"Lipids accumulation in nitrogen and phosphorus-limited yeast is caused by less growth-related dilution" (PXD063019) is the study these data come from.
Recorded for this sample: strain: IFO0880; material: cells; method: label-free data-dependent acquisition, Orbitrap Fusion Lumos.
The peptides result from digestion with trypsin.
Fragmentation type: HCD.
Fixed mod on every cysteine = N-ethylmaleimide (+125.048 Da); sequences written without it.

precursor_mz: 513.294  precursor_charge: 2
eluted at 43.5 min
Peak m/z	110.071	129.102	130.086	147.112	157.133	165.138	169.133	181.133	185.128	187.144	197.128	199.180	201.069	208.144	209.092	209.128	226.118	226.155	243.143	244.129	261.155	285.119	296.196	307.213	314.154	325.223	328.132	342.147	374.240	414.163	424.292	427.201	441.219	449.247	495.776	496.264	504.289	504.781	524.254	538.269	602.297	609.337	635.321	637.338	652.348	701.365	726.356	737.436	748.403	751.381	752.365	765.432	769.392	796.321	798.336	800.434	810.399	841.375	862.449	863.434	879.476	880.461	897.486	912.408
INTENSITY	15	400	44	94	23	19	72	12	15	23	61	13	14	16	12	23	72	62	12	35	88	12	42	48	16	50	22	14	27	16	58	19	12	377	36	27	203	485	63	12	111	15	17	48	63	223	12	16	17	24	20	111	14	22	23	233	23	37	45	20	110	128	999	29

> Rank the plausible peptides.
- KPVVCINK, confident

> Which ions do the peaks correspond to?
147.112 (y1 +K), 261.155 (y2 +N), 374.240 (y3 +I), 602.297 (y4 +C), 701.365 (y5 +V), 800.434 (y6 +V), 897.486 (y7 +P), 449.247 (y7++), 226.155 (b2 +KP), 325.223 (b3 +V), 424.292 (b4 +V), 652.348 (b5 +C), 765.432 (b6 +I), 879.476 (b7 +N), 129.102 (y1-H2O), 130.086 (y1-NH3), 243.143 (y2-H2O), 244.129 (y2-NH3), 880.461 (y7-NH3), 208.144 (b2-H2O), 209.128 (b2-NH3), 307.213 (b3-H2O), 635.321 (b5-NH3), 748.403 (b6-NH3), 862.449 (b7-NH3), 737.436 (a6), 504.289 (precursor-H2O++), 504.781 (precursor-NH3++), 169.133 (internal PV-CO), 197.128 (internal PV), 296.196 (internal PVV), 314.154 (internal CI-CO), 328.132 (internal VC), 342.147 (internal CI), 427.201 (internal VVC), 441.219 (internal VCI), 524.254 (internal PVVC), 637.338 (internal PVVCI), 751.381 (internal PVVCIN)

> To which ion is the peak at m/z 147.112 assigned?
For m/z 147.112, the assignment is y1: the last residue (K), charge 1+.